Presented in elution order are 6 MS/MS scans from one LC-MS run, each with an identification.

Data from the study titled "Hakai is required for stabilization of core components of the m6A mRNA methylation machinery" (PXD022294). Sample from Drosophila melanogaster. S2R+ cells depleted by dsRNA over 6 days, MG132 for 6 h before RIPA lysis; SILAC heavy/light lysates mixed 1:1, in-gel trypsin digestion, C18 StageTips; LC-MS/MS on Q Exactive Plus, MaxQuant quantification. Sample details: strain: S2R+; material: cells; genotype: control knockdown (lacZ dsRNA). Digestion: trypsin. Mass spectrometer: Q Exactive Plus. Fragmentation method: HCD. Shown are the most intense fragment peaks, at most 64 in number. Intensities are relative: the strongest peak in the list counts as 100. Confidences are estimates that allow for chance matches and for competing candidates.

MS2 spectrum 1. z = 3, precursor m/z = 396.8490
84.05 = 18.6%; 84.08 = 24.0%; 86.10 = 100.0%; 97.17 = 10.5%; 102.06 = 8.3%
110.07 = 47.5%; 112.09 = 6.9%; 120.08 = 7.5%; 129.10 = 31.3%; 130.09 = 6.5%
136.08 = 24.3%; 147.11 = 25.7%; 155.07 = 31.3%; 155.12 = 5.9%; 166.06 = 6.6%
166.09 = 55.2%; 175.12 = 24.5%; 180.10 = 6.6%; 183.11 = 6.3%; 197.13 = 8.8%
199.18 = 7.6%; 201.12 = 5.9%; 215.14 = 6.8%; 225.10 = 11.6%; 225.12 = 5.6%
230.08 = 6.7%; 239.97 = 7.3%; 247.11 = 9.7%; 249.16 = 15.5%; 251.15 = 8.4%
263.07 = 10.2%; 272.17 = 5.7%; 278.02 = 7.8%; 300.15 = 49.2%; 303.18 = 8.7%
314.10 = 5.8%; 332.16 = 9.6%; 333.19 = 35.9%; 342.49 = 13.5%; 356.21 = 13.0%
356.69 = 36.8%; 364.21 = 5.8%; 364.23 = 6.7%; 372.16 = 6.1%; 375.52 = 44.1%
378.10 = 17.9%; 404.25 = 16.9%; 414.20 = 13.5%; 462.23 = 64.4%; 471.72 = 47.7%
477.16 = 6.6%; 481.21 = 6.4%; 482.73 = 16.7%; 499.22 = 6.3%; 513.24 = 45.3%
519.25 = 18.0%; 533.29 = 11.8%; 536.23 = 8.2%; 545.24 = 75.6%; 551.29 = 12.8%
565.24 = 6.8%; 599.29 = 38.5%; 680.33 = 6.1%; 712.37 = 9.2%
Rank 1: VM(ox)DDIHEGTR
Certainty: 0.99
PTMs: oxidation on M2
Calculated monoisotopic mass: 1187.5241 Da
Protein's organism: Drosophila melanogaster
Annotated peaks: y(1) +R (175.12); y(3) +GT (333.19); y(4) +E (462.23); y(5) +H (599.29); y(5) 2+ (300.15); y(6) +I (712.37); y(6) 2+ (356.69); y(7) 2+ +D (414.20); y(8) 2+ +D (471.72); y(9) 2+ +M(ox) (545.24); b(2) +VM(ox) (247.11); b(4) +DD (477.16); y(9)-CH4SO 2+ (513.24); y(9)-H2O 2+ (536.23); b(2)-CH4SO (183.11); precursor-CH4SO 3+ (375.52); int(IH) (251.15); int(M(ox)D) (263.07); int(M(ox)DD) (378.10); int(DDIH) (481.21); immonium E-H2O (84.05); immonium L/I (86.10); immonium E (102.06); immonium H (110.07); immonium R-NH3 (112.09)

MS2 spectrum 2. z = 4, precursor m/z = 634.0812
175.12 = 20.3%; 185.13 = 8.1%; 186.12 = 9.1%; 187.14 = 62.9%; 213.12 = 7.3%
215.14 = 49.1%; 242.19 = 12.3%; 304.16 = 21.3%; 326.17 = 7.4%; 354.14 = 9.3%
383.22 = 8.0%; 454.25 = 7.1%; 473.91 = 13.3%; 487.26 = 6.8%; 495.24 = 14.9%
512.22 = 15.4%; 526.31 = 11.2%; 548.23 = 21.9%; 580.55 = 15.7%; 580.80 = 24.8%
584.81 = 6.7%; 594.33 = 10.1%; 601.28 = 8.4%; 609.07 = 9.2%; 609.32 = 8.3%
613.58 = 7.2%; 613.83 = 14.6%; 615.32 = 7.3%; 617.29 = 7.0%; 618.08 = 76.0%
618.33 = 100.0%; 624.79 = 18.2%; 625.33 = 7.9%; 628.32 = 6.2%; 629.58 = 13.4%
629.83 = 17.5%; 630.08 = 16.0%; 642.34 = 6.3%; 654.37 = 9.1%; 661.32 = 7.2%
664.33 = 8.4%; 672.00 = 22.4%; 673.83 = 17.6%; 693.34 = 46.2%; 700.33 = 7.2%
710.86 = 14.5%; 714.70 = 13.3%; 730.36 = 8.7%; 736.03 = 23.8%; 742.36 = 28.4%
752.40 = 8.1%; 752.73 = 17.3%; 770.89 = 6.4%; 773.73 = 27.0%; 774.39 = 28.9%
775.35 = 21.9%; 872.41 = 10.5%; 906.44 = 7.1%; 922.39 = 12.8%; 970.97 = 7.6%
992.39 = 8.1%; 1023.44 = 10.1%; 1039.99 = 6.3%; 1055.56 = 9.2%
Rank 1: TIIKHEQTVHLLKDEM(ox)M(ox)AAHR
Certainty: 0.99
PTMs: oxidation on M16 and oxidation on M17
Calculated monoisotopic mass: 2532.2941 Da
Annotated peaks: y(1) +R (175.12); y(3) +AH (383.22); y(4) +A (454.25); y(5) +M(ox) (601.28); y(8) +DEM(ox) (992.39); y(10) 2+ +LK (617.29); y(11) 2+ +L (673.83); y(12) 2+ +H (742.36); y(12) 3+ (495.24); y(15) 2+ +QTV (906.44); y(16) 2+ +E (970.97); y(17) 3+ +H (693.34); y(18) 3+ +K (736.03); y(19) 3+ +I (773.73); y(19) 4+ (580.55); b(2) +TI (215.14); b(10) 2+ (594.33); a(2) (187.14); precursor-CH4SO 4+ (618.08); precursor-H2O 4+ (629.58); precursor-NH3 4+ (629.83); y(19) 4+ isotope (580.80); precursor-CH4SO 4+ isotope (618.33); precursor-NH3 4+ isotope (630.08)

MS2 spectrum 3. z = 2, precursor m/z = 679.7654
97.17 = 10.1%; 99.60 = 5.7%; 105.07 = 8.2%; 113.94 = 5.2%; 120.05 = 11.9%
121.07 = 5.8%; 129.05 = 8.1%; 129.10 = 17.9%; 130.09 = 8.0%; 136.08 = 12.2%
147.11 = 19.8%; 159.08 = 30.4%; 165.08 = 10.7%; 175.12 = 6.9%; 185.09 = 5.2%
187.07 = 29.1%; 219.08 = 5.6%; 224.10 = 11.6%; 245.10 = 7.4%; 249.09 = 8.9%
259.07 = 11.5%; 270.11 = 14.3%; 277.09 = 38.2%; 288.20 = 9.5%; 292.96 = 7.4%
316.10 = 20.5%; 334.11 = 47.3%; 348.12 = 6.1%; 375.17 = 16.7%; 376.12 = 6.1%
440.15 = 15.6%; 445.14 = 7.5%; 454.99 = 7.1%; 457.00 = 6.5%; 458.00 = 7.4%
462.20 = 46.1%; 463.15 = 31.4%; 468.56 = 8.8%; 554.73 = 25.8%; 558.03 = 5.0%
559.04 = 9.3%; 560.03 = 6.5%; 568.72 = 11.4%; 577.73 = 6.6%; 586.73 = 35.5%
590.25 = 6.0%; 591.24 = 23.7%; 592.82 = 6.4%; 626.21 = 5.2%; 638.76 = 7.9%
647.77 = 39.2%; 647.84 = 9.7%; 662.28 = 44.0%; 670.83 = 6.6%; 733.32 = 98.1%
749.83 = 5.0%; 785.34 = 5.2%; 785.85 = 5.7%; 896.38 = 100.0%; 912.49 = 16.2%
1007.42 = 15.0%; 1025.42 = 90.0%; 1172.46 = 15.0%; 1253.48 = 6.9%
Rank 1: DAM(ox)EYAAESC(nem)K
Certainty: 0.99
PTMs: oxidation on M3 and N-ethylmaleimide on C10
Calculated monoisotopic mass: 1357.5166 Da
Protein's organism: Drosophila melanogaster
Annotated peaks: y(1) +K (147.11); y(2) +C(nem) (375.17); y(3) +S (462.20); y(4) +E (591.24); y(5) +A (662.28); y(6) +A (733.32); y(7) +Y (896.38); y(8) +E (1025.42); y(9) +M(ox) (1172.46); y(9) 2+ (586.73); b(2) +DA (187.07); b(3) +M(ox) (334.11); b(4) +E (463.15); b(5) +Y (626.21); y(1)-H2O (129.10); y(1)-NH3 (130.09); y(8)-H2O (1007.42); y(9)-CH4SO 2+ (554.73); y(9)-H2O 2+ (577.73); b(3)-CH4SO (270.11); b(3)-H2O (316.10); b(4)-H2O (445.14); a(2) (159.08); precursor-CH4SO 2+ (647.77); int(AM(ox)) (219.08); int(M(ox)E-CO) (249.09); int(M(ox)E-H2O) (259.07); int(M(ox)E) (277.09); int(AM(ox)E) (348.12); int(M(ox)EY) (440.15); immonium Y (136.08)

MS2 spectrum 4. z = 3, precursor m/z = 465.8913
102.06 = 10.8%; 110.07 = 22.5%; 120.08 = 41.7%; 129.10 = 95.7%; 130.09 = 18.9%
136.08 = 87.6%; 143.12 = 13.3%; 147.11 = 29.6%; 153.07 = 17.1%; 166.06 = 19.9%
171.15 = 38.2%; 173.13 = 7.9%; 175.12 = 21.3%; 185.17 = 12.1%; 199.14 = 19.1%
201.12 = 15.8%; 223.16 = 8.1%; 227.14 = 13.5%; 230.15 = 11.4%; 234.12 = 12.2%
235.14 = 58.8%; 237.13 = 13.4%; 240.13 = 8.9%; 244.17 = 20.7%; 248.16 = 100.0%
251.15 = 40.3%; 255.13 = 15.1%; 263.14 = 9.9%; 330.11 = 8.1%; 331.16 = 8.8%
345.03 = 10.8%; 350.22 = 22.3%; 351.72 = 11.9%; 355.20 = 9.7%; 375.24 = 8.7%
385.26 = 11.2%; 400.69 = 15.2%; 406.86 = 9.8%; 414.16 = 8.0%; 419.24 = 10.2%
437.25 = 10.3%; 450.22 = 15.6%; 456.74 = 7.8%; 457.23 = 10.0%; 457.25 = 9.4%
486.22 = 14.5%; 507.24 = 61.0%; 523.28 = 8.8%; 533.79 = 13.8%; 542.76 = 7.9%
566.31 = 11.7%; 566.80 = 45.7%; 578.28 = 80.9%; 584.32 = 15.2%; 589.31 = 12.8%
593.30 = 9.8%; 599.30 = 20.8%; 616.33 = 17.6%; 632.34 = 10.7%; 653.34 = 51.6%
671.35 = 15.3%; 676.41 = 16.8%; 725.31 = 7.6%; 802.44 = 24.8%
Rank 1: IHVSFSM(ox)AGSDTK
Certainty: 0.99
PTMs: oxidation on M7
Calculated monoisotopic mass: 1394.6500 Da
Protein's organism: Drosophila melanogaster
Annotated peaks: y(1) +K (147.11); y(2) +T (248.16); y(4) +SD (450.22); y(5) +G (507.24); y(6) +A (578.28); y(7) +M(ox) (725.31); b(2) +IH (251.15); b(3) +V (350.22); b(4) +S (437.25); b(5) +F (584.32); b(6) +S (671.35); y(1)-H2O (129.10); y(1)-NH3 (130.09); y(2)-H2O (230.15); b(4)-H2O (419.24); b(5)-H2O (566.31); b(6)-H2O (653.34); b(7)-H2O 2+ (400.69); a(2) (223.16); int(HV) (237.13); immonium H (110.07); immonium F (120.08)

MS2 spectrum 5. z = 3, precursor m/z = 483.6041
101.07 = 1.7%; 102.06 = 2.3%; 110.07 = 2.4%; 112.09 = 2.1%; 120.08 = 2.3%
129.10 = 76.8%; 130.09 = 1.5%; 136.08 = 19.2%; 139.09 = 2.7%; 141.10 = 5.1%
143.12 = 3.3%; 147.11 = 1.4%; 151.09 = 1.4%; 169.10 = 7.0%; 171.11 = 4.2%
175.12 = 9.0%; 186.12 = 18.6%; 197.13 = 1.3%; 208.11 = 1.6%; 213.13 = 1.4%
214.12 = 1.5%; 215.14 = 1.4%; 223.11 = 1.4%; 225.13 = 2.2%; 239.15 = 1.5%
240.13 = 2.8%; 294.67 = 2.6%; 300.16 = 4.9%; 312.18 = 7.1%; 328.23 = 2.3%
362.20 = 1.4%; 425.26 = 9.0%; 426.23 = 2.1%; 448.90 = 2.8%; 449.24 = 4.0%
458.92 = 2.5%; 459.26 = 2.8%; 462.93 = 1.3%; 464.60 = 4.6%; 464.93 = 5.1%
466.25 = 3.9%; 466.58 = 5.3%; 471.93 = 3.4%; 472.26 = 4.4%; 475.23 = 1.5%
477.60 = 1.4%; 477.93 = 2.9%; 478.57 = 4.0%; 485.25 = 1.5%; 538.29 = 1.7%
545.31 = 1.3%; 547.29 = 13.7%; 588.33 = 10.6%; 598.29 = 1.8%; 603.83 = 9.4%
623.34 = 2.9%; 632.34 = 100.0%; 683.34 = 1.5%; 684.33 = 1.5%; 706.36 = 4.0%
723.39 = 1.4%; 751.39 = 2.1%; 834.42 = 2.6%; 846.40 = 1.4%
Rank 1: GKGLEIQGTFSRR
Certainty: 0.99
PTMs: none
Calculated monoisotopic mass: 1447.7896 Da
Protein's organism: Drosophila melanogaster
Annotated peaks: y(1) +R (175.12); y(6) (723.39); y(6) 2+ (362.20); y(7) 2+ +Q (426.23); y(9) 2+ +EI (547.29); y(10) 2+ +L (603.83); y(11) 2+ +G (632.34); y(12) 3+ +K (464.60); b(2) +GK (186.12); y(6)-NH3 (706.36); y(7)-NH3 (834.42); y(9)-H2O 2+ (538.29); y(11)-H2O 2+ (623.34); b(2)-NH3 (169.10); b(3)-H2O (225.13); precursor-H2O 3+ (477.60); precursor-NH3 3+ (477.93); int(GL-CO) (143.12); int(GL) (171.11); int(GLE) (300.16); immonium Q (101.07); immonium E (102.06); immonium R-NH3 (112.09); immonium F (120.08); y(12) 3+ isotope (464.93)

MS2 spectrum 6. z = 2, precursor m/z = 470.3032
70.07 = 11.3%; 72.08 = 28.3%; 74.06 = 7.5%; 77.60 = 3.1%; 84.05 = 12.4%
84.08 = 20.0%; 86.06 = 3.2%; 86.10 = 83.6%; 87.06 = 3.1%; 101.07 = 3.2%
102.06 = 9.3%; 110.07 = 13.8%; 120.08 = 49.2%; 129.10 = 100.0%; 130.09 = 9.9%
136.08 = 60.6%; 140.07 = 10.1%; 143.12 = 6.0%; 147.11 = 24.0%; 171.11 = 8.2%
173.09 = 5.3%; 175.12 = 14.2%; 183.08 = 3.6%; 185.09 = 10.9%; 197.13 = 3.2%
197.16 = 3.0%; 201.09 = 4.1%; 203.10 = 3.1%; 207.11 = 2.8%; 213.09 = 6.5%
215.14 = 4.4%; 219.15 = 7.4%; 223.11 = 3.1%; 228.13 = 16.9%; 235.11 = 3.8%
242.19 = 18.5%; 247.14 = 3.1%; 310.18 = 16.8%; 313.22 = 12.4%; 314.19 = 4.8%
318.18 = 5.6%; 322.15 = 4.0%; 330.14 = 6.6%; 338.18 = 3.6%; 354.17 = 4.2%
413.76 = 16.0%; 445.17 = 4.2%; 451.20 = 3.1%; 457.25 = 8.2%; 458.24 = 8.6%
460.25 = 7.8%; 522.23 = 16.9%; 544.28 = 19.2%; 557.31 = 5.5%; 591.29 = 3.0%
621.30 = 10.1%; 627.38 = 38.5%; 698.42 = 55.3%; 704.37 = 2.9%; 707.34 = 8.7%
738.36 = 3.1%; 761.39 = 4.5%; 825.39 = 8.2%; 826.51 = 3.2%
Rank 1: IKAPLLER
Certainty: 0.85
Runners-up: anything else 0.15
PTMs: none
Calculated monoisotopic mass: 938.5913 Da
Annotated peaks: y(1) +R (175.12); y(5) (627.38); y(5) 2+ (314.19); y(6) +A (698.42); y(7) +K (826.51); y(7) 2+ (413.76); b(2) +IK (242.19); b(3) +A (313.22); b(4)-NH3 2+ (197.13); immonium P (70.07); immonium E-H2O (84.05); immonium K-NH3 (84.08); immonium L/I (86.10); immonium E (102.06)
Likely also present: LGFVAEM(ox)R [z=2] - b(2) (171.11); b(3) (318.18); y(2) (322.15); y(3) (451.20); y(4) (522.23); y(5) (621.30); y(7) (825.39)